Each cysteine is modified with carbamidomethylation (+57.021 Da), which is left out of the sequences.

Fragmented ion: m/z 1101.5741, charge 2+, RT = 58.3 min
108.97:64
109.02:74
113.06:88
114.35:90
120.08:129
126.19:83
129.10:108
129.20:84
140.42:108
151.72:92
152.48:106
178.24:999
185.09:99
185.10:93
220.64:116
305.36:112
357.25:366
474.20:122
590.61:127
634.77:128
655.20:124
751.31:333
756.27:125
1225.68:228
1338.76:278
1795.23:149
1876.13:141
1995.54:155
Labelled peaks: 357.25 = y3 | 1225.68 = y12 | 1338.76 = y13 | 474.20 = b4 | 751.31 = b6 | 129.10 = y1-H2O | 120.08 = F immonium
Proposed peptide: NPFDNYIIGLDEGAVNIPLK (0.45) or NPFDNYILGLDEGAVNIPLK (0.45)
Mass alone cannot separate the I and L versions.

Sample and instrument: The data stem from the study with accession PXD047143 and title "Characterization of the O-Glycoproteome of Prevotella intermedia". Taxonomy: Prevotella intermedia ATCC 25611 = DSM 20706. Recorded for this sample: strain: ATCC 25611. Proteolytic enzyme: trypsin. MS used: Orbitrap Fusion Lumos.